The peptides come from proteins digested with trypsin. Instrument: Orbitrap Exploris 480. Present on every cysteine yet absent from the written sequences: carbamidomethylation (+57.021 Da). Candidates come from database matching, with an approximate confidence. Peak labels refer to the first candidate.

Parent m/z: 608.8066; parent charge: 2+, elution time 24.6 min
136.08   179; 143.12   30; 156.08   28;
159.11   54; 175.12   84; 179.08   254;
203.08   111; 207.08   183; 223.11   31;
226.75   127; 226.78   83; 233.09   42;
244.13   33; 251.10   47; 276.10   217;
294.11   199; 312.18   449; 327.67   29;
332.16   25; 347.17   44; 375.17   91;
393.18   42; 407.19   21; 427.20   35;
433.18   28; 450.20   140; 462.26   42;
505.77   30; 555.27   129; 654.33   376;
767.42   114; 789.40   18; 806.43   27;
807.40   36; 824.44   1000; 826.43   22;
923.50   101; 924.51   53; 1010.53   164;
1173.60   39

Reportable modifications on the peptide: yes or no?
Yes. Present: carbamylation on the N-terminus.

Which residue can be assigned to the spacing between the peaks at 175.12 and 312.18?
Measured gap 137.06 versus residue mass 137.06: a match to histidine (H).

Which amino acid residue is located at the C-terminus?
The residue is arginine (R).

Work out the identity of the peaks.
136.08 Y immonium; 175.12 y1; 179.08 a1; 207.08 b1; 244.13 internal SVG; 276.10 b2-H2O; 294.11 b2; 312.18 y2; 327.67 y5²⁺; 375.17 b3-H2O; 393.18 b3; 427.20 y3; 450.20 b4; 462.26 y8²⁺; 505.77 y9²⁺; 555.27 y4; 654.33 y5; 767.42 y6; 806.43 y7-H2O; 807.40 y7-NH3; 824.44 y7; 923.50 y8; 1010.53 y9

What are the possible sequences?
[+43.0058]-YSVGIVQDHR (0.90)

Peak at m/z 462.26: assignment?
m/z 462.26 is identified as y8²⁺, representing the last 8 residues (VGIVQDHR), charge 2+.

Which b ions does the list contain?
b1, b2, b3 and b4.

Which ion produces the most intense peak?
You are looking at y7 at m/z 824.44, which corresponds to the last 7 residues (GIVQDHR), charge 1+.